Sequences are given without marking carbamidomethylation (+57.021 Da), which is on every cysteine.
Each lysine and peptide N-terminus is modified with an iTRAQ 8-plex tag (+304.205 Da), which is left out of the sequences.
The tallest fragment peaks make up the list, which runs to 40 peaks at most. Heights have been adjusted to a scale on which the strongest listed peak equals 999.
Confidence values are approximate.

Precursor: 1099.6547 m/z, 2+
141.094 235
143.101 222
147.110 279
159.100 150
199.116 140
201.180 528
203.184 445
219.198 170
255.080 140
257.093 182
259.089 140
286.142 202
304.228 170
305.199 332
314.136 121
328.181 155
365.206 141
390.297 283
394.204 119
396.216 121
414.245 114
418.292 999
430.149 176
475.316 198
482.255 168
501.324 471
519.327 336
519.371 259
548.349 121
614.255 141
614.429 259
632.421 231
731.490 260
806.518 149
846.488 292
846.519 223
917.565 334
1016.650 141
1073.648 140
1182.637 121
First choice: LTIVDAVGFGDQINK
Estimated confidence: confident, 99%
PTMs: only the fixed ones; Molecular formula: C85[13C]14H164N24[15N]2O29; Theoretical neutral mass: 2197.2568 Da; Matched intensity: 37%; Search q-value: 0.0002; Source protein: Septin-8 (Septin8, B0BNF1); Order not fixed by the main ion series: T2-I3, F9-D11, Q12-K15
Annotation:
a1: 390.297
b1: 418.292
b2-H2O: 501.324
b3-H2O: 614.429
b3: 632.421
b4: 731.490
y4: 806.518
b5: 846.519
b6: 917.565
b8: 1073.648
y8: 1182.637

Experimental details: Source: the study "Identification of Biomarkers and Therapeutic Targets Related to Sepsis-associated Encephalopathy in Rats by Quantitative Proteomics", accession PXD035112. Material from Rattus norvegicus was analysed. Experimental condition: strain: Sprague-Dawley; material: whole brain tissue; time: 24 h after surgery; mixed groups: cecal ligation and puncture sepsis and sham surgery. Proteolysis was carried out with trypsin. Tandem mass spectra were obtained on TripleTOF 5600.